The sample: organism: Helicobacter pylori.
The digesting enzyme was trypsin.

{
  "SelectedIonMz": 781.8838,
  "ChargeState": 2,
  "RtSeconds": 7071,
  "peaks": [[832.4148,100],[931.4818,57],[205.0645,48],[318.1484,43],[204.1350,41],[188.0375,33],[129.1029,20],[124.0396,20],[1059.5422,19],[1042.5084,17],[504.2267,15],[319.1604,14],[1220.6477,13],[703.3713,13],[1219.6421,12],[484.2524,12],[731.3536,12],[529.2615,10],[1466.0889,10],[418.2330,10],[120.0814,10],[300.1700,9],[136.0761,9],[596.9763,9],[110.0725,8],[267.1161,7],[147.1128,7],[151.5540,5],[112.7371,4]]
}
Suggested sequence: GM(+15.99)IWQVGGTAQVDGK - almost certain
Modifications: oxidation on M2
Molecular formula: C67H107N19O22S
Explained intensity: 72%
Bonds covered: 9 of 14
Protein's organism: Helicobacter pylori
Precursor neutral mass: 1561.753 Da
Ions assigned: y1-H2O (129.1029); y1 (147.1128); y2 (204.1350); b2 (205.0645); internal IW (300.1700); b3 (318.1484); y3 (319.1604); y4 (418.2330); b4 (504.2267); y5-NH3 (529.2615); b6 (731.3536); y9 (832.4148); y10 (931.4818); y11-NH3 (1042.5084); y11 (1059.5422)